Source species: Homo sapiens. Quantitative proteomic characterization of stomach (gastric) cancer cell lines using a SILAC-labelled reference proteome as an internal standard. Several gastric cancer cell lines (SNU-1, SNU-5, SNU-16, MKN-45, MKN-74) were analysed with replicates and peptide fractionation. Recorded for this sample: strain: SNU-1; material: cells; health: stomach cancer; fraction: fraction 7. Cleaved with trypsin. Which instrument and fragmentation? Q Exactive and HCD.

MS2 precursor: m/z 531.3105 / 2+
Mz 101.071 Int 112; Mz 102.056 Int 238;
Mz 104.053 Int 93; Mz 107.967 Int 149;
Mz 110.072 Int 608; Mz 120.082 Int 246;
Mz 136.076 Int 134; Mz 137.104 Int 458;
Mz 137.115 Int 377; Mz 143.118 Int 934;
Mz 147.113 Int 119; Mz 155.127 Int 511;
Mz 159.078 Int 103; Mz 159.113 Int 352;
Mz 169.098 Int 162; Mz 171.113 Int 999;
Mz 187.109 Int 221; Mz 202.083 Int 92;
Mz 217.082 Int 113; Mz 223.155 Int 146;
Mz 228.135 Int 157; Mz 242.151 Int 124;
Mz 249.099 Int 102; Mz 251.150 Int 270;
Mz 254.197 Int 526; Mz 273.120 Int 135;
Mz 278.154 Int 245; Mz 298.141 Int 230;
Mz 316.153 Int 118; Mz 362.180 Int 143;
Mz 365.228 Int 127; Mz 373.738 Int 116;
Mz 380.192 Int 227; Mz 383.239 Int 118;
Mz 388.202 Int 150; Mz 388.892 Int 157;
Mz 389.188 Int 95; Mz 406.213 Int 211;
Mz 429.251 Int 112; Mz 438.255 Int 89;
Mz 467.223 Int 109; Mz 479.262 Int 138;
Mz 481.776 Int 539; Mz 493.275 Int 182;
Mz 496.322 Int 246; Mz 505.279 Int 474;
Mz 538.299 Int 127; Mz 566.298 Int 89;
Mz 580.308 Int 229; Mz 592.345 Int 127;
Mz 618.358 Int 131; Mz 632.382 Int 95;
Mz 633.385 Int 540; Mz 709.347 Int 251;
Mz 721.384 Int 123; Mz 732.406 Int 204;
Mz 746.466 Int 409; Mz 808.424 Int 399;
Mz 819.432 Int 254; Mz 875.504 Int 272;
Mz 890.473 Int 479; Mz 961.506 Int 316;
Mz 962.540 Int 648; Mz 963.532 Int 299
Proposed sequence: VSELHLEVK[Label:13C(6)15N(2)], 0.99
Calculated mass: 1060.6008 Da
Precursor mass error: +5.3 ppm
Matched intensity: 45%
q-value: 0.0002
Taxon: Homo sapiens
Stretches of unproven order: none
Fragment matches: 155.127 (y1 +K[Label:13C(6)15N(2)]), 254.197 (y2 +V), 383.239 (y3 +E), 496.322 (y4 +L), 633.385 (y5 +H), 746.466 (y6 +L), 373.738 (y6++), 875.504 (y7 +E), 438.255 (y7++), 962.540 (y8 +S), 481.776 (y8++), 187.109 (b2 +VS), 316.153 (b3 +E), 566.298 (b5 +LH), 808.424 (b7 +LE), 365.228 (y3-H2O), 429.251 (y7-H2O++), 169.098 (b2-H2O), 298.141 (b3-H2O), 159.113 (a2), 538.299 (a5), 380.192 (int. ELH), 467.223 (int. SELH), 479.262 (int. HLEV), 102.056 (immonium E), 110.072 (immonium H)